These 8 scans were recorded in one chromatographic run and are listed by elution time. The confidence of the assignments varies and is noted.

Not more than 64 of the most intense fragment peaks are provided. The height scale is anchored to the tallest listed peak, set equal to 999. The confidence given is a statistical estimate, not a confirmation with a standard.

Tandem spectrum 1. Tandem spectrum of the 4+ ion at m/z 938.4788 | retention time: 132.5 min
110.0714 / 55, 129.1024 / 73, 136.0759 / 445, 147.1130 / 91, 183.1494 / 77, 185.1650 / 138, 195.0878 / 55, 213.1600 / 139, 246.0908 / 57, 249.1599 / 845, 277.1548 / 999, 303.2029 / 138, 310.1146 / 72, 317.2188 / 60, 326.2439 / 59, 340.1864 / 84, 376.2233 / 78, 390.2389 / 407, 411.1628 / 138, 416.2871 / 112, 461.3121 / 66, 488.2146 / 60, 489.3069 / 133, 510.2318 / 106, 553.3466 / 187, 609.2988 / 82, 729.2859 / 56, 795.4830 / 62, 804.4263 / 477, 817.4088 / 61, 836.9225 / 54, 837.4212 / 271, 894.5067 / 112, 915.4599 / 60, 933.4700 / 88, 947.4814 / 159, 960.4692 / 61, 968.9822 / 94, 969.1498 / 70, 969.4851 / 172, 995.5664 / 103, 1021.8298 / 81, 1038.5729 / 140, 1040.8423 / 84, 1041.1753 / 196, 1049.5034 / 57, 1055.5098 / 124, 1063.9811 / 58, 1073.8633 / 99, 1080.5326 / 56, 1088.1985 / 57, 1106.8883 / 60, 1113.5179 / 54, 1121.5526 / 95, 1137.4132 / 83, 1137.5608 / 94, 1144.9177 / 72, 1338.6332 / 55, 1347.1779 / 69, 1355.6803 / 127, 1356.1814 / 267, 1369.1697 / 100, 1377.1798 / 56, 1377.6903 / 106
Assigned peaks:
ion	m/z
y1 +K	147.1130
y3 +GV	303.2029
y4 +L	416.2871
y5 +H	553.3466
y7 +AK[Carbamyl]	795.4830
y9 +NE	1038.5729
y18 2+	968.9822
y25 2+	1377.1798
y30 3+	1088.1985
b2 +YL	277.1548
b3 +I	390.2389
b4 +V	489.3069
y1-H2O	129.1024
y18-NH3 2+	960.4692
a2	249.1599
a4	461.3121
int. IV-CO	185.1650
int. GH	195.0878
int. IV	213.1600
int. DGH	310.1146
int. LIV	326.2439
int. PLE	340.1864
int. TDGH	411.1628
imm H	110.0714
imm Y	136.0759
y18 2+ 13C	969.4851
y25 2+ 13C	1377.6903
Hits:
- YLIVVTDGHPLEGYKEPC[Carbamidomethyl]GGLEDAVNEAK[Carbamyl]HLGVK: doubtful, 35%

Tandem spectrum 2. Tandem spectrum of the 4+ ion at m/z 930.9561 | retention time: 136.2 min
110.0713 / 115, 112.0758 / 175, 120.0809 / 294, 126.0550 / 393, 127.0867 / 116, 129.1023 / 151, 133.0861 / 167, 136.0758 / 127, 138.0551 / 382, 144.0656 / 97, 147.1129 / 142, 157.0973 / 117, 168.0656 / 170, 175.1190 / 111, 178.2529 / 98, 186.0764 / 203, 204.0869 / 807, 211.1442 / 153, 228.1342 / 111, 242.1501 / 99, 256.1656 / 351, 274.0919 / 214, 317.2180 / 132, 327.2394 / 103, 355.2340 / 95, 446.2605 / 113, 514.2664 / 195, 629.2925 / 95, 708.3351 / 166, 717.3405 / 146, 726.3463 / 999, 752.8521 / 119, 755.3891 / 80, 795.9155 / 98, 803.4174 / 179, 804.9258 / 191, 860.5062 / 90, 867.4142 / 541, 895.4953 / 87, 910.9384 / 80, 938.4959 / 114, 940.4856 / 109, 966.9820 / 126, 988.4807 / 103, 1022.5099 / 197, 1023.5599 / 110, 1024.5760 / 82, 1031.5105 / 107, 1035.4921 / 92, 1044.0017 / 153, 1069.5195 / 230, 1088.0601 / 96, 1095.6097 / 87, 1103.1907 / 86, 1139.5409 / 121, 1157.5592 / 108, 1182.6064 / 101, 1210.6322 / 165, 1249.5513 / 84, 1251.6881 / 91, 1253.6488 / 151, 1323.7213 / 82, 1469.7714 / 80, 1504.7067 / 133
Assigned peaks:
ion	m/z
y1 +K	147.1129
y3 +AV	317.2180
y4 +E	446.2605
y8	895.4953
y10 +SL	1095.6097
y11 +D	1210.6322
y12 +I	1323.7213
y14 2+ +ER	804.9258
y17 2+ +LDD[Cation:Al]	988.4807
b2 +VG	157.0973
b3 +V	256.1656
b4 +V	355.2340
b11	1157.5592
b13 2+ +FE	717.3405
b14 +A	1504.7067
b14 2+	752.8521
y18-NH3 2+	1044.0017
b11-H2O	1139.5409
b13-H2O 2+	708.3351
a2	129.1023
a4	327.2394
imm H	110.0713
imm F	120.0809
imm Y	136.0758
Hits:
- VGVVQYSHEGTFEAIQLDDERIDSLSSFKEAVK with an aluminium ion in place of three protons (+23.958 Da) (unlocalised): tentative, 40%

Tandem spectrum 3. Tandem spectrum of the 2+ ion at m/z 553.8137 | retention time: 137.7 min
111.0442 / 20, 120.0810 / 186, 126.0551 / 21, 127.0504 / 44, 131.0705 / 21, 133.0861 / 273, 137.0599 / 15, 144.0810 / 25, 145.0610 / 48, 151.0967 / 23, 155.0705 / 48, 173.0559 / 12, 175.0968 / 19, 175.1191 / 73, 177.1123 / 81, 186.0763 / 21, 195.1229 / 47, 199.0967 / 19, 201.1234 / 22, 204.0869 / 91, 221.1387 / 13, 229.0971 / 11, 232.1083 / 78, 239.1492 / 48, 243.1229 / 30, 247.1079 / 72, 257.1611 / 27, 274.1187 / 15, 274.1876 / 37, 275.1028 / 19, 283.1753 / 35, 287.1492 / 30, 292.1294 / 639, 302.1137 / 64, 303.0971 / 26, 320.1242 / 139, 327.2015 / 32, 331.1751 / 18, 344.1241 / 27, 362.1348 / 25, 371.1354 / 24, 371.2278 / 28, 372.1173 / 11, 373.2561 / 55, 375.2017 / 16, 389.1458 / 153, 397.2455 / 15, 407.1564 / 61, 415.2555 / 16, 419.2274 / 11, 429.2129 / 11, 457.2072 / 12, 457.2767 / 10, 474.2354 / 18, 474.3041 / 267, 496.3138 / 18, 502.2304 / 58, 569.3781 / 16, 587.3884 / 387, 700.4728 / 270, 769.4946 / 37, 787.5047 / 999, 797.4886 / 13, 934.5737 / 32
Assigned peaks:
ion	m/z
y1 +R	175.1191
y2 +V	274.1876
y3 +V	373.2561
y4 +T	474.3041
y5 +L	587.3884
y6 +L	700.4728
y7 +S	787.5047
y8 +F	934.5737
b1 +[Carbamidomethyl]-D	173.0559
b2 +F	320.1242
b3 +S	407.1564
y2-NH3	257.1611
y4-NH3	457.2767
y5-H2O	569.3781
y7-H2O	769.4946
b2-H2O	302.1137
b3-H2O	389.1458
b4-H2O	502.2304
a1	145.0610
a2	292.1294
int. SL	201.1234
int. SLLT	415.2555
imm F	120.0810
Hits:
- [Carbamidomethyl]-DFSLLTVVR: leaning, 80%
- D[Carbamidomethyl]FSLLTVVR: doubtful, 10%
Positional isomers that this scan does not fully resolve.
Organism: Homo sapiens

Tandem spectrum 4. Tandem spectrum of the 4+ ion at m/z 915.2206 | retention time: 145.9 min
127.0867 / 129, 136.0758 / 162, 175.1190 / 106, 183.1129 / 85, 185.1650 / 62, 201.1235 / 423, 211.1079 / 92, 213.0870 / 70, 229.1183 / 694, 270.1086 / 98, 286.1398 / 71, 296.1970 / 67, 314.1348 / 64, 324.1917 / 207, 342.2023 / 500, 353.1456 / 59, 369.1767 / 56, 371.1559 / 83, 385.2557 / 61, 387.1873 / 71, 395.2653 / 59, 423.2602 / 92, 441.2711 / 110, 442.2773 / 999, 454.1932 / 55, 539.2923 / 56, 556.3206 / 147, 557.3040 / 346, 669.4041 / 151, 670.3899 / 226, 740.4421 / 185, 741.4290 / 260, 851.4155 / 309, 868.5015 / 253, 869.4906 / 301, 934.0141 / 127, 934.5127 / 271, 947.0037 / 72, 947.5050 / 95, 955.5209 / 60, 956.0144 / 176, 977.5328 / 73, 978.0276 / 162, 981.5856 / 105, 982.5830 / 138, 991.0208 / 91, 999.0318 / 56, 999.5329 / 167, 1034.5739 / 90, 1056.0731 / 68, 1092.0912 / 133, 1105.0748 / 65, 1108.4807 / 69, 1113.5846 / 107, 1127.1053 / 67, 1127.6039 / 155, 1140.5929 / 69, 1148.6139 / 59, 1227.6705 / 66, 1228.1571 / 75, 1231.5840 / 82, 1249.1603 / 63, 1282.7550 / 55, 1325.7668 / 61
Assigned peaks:
ion	m/z
y1 +R	175.1190
y3 +PL	385.2557
y4 +G	442.2773
y5 +N	556.3206
y6 +L	669.4041
y7 +A	740.4421
y8 +Q	868.5015
y9 +I	981.5856
y17 2+	955.5209
y18 2+ +S	999.0318
y21 2+ +ADL	1148.6139
b2 +EV	229.1183
b3 +I	342.2023
b4 +V	441.2711
y5-NH3	539.2923
y17-NH3 2+	947.0037
b2-H2O	211.1079
b3-H2O	324.1917
b4-H2O	423.2602
b12-H2O	1231.5840
a2	201.1235
int. PD	213.0870
int. GPD	270.1086
int. PST	286.1398
int. PDT	314.1348
int. VGPD	369.1767
int. GPDT	371.1559
int. SLAD	387.1873
imm Y	136.0758
y17-NH3 2+ 13C	947.5050
Hits:
- EVIVGPDTTSYSLADLSPSTHYTAK[Carbamyl]IQALNGPLR: doubtful, 30%

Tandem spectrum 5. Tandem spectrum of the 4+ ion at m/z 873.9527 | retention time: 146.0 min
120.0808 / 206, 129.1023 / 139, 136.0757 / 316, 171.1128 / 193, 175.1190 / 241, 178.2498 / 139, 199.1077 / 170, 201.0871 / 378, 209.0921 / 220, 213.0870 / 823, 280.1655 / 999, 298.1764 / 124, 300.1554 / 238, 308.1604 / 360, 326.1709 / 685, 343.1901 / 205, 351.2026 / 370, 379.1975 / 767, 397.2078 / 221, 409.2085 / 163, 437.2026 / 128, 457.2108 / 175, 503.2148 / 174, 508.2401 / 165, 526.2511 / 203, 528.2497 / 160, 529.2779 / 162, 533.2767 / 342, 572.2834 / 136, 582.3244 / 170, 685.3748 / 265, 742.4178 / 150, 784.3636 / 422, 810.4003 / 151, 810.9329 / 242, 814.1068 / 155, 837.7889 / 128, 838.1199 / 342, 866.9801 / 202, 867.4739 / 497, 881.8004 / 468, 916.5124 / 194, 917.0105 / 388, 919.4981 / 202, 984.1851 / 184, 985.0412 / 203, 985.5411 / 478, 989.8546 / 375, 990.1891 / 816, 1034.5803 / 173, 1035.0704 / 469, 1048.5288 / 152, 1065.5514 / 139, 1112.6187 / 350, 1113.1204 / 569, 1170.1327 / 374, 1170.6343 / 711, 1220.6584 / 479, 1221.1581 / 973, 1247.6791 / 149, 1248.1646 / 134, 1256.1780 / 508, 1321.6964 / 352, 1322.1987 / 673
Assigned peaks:
ion	m/z
y1 +R	175.1190
y4 +PQE	529.2779
y5 +R	685.3748
y5 2+	343.1901
y9	1065.5514
y9 2+	533.2767
y14 2+	810.9329
y15 2+ +I	867.4739
y16 2+ +V	917.0105
y17 2+ +H	985.5411
y18 2+ +V	1035.0704
y20 2+ +GV	1113.1204
y20 3+	742.4178
y21 2+ +N	1170.1327
y22 2+ +T	1220.6584
y22 3+	814.1068
y23 2+ +A	1256.1780
y23 3+	837.7889
y24 2+ +M	1321.6964
y27 3+ +PDI	989.8546
b3 +EPV	326.1709
b4 +A	397.2078
b5 +E	526.2511
y9-NH3	1048.5288
y23-NH3 2+	1247.6791
b2-H2O	209.0921
b3-H2O	308.1604
b4-H2O	379.1975
b5-H2O	508.2401
a2	199.1077
a3	298.1764
int. VA	171.1128
int. AE	201.0871
int. PD	213.0870
int. VAE	300.1554
int. PDIM	457.2108
int. PDIMA	528.2497
y23 3+ 13C	838.1199
y27 3+ 13C	990.1891
y21 2+ 13C	1170.6343
y22 2+ 13C	1221.1581
y24 2+ 13C	1322.1987
Hits:
- EPVAEPDIMATNGVVHVITNVLQPPAN[Deamidated]RPQER: fairly confident, 95%
Cleavages seen: 17 of 31 | Organism: Homo sapiens

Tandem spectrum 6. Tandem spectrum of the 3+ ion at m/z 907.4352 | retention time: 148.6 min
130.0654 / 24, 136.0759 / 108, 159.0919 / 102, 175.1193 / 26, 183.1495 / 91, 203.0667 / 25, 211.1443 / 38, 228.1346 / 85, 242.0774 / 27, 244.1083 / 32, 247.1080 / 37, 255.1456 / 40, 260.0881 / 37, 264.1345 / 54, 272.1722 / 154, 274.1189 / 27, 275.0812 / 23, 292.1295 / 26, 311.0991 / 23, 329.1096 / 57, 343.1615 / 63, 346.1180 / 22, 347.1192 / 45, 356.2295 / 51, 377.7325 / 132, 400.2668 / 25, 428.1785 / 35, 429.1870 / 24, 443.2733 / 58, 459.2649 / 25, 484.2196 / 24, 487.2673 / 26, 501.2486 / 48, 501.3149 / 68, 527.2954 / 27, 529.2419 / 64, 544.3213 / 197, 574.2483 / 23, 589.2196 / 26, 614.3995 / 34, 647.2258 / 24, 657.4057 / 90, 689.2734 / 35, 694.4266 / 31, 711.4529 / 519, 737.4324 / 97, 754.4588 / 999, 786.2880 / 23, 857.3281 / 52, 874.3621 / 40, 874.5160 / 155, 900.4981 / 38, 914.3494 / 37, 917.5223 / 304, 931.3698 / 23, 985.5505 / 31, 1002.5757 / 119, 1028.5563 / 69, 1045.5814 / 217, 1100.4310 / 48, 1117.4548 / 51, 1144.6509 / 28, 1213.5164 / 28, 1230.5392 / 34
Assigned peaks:
ion	m/z
y1 +R	175.1193
y2 +P	272.1722
y3 +K[Carbamyl]	443.2733
y4 +T	544.3213
y5 +I	657.4057
y6 +P	754.4588
y6 2+	377.7325
y7 +Y	917.5223
y7 2+	459.2649
y8 +Q	1045.5814
y9 +V	1144.6509
b3 +GGL	228.1346
b4 +D	343.1615
b5 +W	529.2419
b6 +C[Carbamidomethyl]	689.2734
b9 +NAG	931.3698
b10 +W	1117.4548
b11 +L	1230.5392
y2-NH3	255.1456
y4-NH3	527.2954
y6-NH3	737.4324
y7-NH3	900.4981
y8-NH3	1028.5563
b7-NH3	786.2880
b8-NH3	857.3281
b9-NH3	914.3494
b10-NH3	1100.4310
b11-NH3	1213.5164
a5	501.2486
int. PI-CO	183.1495
int. SD	203.0667
int. PI	211.1443
int. SDG-H2O	242.0774
int. GW	244.1083
int. SDG	260.0881
int. QY-CO	264.1345
int. C[Carbamidomethyl]N	275.0812
int. QY	292.1295
int. C[Carbamidomethyl]NA	346.1180
int. WC[Carbamidomethyl]	347.1192
int. NAGW	429.1870
imm Y	136.0759
imm W	159.0919
Hits:
- GGLDWC[Carbamidomethyl]NAGWLSDGSVQYPITK[Carbamyl]PR: fairly confident, 90%
Cleavages seen: 16 of 23 | Organism: Homo sapiens

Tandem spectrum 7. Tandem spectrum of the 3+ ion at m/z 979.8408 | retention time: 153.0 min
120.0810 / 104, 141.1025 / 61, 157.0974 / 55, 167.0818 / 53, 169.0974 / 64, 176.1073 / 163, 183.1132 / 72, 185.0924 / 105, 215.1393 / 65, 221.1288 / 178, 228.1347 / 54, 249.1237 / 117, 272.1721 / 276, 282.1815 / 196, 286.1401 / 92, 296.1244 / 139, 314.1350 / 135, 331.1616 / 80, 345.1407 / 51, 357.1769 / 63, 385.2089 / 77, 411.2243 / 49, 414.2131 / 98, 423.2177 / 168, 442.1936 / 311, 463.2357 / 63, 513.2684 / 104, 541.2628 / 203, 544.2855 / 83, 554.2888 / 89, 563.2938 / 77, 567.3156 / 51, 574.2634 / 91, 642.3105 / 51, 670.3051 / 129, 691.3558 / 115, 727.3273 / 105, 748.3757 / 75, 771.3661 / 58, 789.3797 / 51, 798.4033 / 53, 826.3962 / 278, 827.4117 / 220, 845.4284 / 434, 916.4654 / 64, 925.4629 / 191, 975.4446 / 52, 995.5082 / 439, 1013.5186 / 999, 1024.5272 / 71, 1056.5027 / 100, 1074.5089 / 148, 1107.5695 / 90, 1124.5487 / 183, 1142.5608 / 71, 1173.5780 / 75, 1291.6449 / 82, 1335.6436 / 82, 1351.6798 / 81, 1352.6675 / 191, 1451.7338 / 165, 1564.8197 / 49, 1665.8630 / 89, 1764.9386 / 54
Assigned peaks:
ion	m/z
y2 +PR	272.1721
y5 +SAN	544.2855
y6 +F	691.3558
y7 +G	748.3757
y8 +P	845.4284
y8 2+	423.2177
y9 +A	916.4654
y10 +P	1013.5186
y11 +E	1142.5608
y13 +N[Ammonia-loss]L	1352.6675
y14 +V	1451.7338
y15 +L	1564.8197
y16 +T	1665.8630
y17 +V	1764.9386
b2 +FT	249.1237
b7	789.3797
b9 +EG	975.4446
b10 +V	1074.5089
b11 +V	1173.5780
y8-H2O	827.4117
y8-H2O 2+	414.2131
y10-H2O	995.5082
y11-H2O	1124.5487
y13-NH3	1335.6436
b7-H2O	771.3661
b10-H2O	1056.5027
a2	221.1288
int. PA-CO	141.1025
int. GV	157.0974
int. PS-H2O	167.0818
int. PA	169.0974
int. PS	185.0924
int. TL	215.1393
int. QV	228.1347
int. TPS	286.1401
int. PSE-H2O	296.1244
int. PSE	314.1350
int. SEQ	345.1407
int. EQV	357.1769
int. VEGV	385.2089
int. TLVN[Ammonia-loss]	411.2243
int. PSEQ	442.1936
int. PSEQV	541.2628
int. PGFSAN	574.2634
int. PSEQVE	670.3051
imm F	120.0810
Hits:
- FTPSEQVEGVVVTLVN[Ammonia-loss]LEPAPGFSANPR: leaning, 75%

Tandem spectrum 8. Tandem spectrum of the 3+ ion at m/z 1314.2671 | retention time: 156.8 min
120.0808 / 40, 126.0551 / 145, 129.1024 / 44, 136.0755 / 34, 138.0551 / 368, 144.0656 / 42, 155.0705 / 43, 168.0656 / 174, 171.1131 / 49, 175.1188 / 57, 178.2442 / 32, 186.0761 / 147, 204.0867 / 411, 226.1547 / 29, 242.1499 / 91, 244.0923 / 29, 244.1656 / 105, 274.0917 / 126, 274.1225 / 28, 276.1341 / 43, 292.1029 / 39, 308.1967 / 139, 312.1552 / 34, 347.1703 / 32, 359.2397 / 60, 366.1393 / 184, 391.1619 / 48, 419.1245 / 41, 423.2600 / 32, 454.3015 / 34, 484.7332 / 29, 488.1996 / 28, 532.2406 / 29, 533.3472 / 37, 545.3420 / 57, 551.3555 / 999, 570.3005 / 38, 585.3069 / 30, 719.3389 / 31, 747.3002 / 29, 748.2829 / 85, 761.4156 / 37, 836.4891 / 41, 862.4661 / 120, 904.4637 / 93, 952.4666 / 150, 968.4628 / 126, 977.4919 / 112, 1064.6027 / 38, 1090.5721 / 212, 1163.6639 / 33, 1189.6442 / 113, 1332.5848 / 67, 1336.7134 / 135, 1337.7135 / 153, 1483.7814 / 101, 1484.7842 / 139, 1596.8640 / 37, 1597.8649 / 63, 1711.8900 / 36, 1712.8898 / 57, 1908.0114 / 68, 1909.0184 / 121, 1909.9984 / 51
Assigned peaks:
ion	m/z
y2 +PK	244.1656
y4 +PL	454.3015
y5 +P	551.3555
y8 +DAV	836.4891
y10 +DI	1064.6027
y11 +V	1163.6639
b4	488.1996
b6 +EM	748.2829
b11	1332.5848
y1-H2O	129.1024
y2-H2O	226.1547
int. PPL	308.1967
int. C[Carbamidomethyl]EE	419.1245
int. PTC[Carbamidomethyl]LL	585.3069
imm Y	136.0755
Hits:
- KEN[Deamidated]DEMPTC[Carbamidomethyl]LLC[Carbamidomethyl]VC[Carbamidomethyl]LSGSVYC[Carbamidomethyl]EEVDIDAVPPLPK via the M+2 peak: fairly confident, 90%
Cleavages seen: 9 of 33 | Organism: Homo sapiens

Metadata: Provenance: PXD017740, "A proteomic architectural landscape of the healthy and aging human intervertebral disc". This sample is of Homo sapiens origin. Conditions of this sample: material: intervertebral disc; extract: 4M guanidine hydrochloride extract, tryptic peptides; fraction: high pH reversed-phase fraction 2. The peptides result from digestion with trypsin. Instrument and fragmentation method: Orbitrap Fusion Lumos, HCD.